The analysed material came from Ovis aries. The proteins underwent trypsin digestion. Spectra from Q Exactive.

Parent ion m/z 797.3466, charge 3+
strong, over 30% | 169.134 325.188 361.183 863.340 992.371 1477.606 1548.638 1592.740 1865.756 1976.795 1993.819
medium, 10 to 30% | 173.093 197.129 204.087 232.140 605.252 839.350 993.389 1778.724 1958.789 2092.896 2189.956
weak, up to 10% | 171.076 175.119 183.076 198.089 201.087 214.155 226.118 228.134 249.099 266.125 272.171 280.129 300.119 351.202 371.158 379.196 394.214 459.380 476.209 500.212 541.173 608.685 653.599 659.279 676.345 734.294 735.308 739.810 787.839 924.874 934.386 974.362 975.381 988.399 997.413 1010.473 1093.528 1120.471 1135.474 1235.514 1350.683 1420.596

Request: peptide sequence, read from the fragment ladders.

The precursor m/z of 797.3466 at charge 3+ translates to a neutral mass of 2389.018 Da.

Reading from the C-terminal end, the y series starts at water plus a proton (19.018):
y1 175.119: +156.101 = R
y2 232.140: +57.021 = G
y3 361.183: +129.043 = E
y4 476.209: +115.026 = D
y5 605.252: +129.043 = E
y6 734.294: +129.042 = E
y7 863.340: +129.046 = E
y8 992.371: +129.031 = E
y9 1120.471: +128.100 = K
y ion 1420.596: +300.125 = tentatively H + Y, or N + W, order unknown
y ion 1477.606: +57.010 = G
y ion 1548.638: +71.032 = A
y ion 1778.724: +230.086 = tentatively E + T, order unknown
y ion 1865.756: +87.032 = S
y ion 1993.819: +128.063 = Q
y ion 2092.896: +99.077 = V
y ion 2189.956: +97.060 = P
Difference between MH+ and the last y ion: 200.07 = tentatively A + E, order unknown

What the steps support is {200.07}PVQS{230.086}AG{300.125}KEEEEDEGR; they leave the rest open.

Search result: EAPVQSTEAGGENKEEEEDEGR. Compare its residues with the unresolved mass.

200.07 = EA (calculated 200.080)
230.086 = TE (calculated 230.090)
300.125 = GEN (calculated 300.107)
Calculated mass 2389.015 Da; observed 2389.018 Da.

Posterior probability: 99%
Peak annotations: y1 +R 175.119, y2 +G 232.140, y3 +E 361.183, y4 +D 476.209, y5 +E 605.252, y6 +E 734.294, y7 +E 863.340, y8 +E 992.371, y9 +K 1120.471, y12 +GEN 1420.596, y13 +G 1477.606, y14 +A 1548.638, y15^2+ +E 839.350, y16 +T 1778.724, y17 +S 1865.756, y18 +Q 1993.819, y18^2+ 997.413, y19 +V 2092.896, y20 +P 2189.956, b2 +EA 201.087, y8-18 974.362, y17-17^2+ 924.874, y18-17 1976.795, y18-18^2+ 988.399, b2-18 183.076, b3-18 280.129, b4-18 379.196, a2 173.093, internal PV-28 169.134, internal PV 197.129, internal VQ 228.134, internal PVQ 325.188